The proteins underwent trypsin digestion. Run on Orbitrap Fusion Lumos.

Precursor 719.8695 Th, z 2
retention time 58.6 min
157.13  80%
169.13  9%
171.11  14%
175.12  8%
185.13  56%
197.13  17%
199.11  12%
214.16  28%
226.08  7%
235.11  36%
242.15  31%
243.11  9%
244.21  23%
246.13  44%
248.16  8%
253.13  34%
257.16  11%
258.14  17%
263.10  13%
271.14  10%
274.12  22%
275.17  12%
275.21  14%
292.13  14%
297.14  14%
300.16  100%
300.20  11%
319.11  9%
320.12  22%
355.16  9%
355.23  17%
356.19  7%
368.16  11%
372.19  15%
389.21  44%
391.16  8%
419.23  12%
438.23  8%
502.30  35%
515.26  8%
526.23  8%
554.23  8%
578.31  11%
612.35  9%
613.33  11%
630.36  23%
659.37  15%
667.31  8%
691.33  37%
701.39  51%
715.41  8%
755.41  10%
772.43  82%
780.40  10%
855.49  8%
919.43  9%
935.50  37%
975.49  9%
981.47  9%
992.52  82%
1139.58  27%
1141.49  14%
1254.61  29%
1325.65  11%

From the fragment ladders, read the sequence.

The neutral mass calculated from the precursor m/z 719.8695 and charge 2+ is 1437.724 Da.

y ions: C-terminus first, starting mass water plus a proton (19.018):
y2 275.17: +256.15 = a mass that would fit K + Q
y3 389.21: +114.04 = N
y4 502.30: +113.09 = L/I
y5 630.36: +128.06 = Q
y6 701.39: +71.03 = A
y7 772.43: +71.04 = A
y8 935.50: +163.07 = Y
y9 992.52: +57.02 = G
y10 1139.58: +147.06 = F
y11 1254.61: +115.03 = D
y12 1325.65: +71.04 = A
Last y -> MH+ (whole peptide): 113.08 = L/I

Reading the b ions from the N-terminus, with a proton (1.007) as the start:
b2 185.13: +184.12 = a mass that would fit A + L/I
b3 300.16: +115.03 = D
b? 667.31: +367.15 = an unread stretch

Together the steps give LADFGYAAQLN<gap 256.15>, with each open stretch written as its mass. I and L are not distinguished.

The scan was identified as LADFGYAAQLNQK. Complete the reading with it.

The gap of 256.15 is QK, calculated 256.154.
Whole peptide: calculated 1437.725 Da, measured 1437.724.

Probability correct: 99%
Annotation:
ion	m/z
a2	157.13
b2	185.13
QL-28 internal	214.16
YA internal	235.11
QL internal	242.15
NQ internal	243.11
y2-18	257.16
y2-17	258.14
DF internal	263.10
AAQ internal	271.14
y2	275.17
GYA internal	292.13
b3	300.16
DFG internal	320.12
QLN internal	356.19
FGY internal	368.16
y3-17	372.19
y3	389.21
ADFG internal	391.16
y4	502.30
y5-17	613.33
y5	630.36
b6	667.31
y6	701.39
y7-17	755.41
y7	772.43
b9-18	919.43
y8	935.50
y9-17	975.49
y9	992.52
y10	1139.58
y11	1254.61
y12	1325.65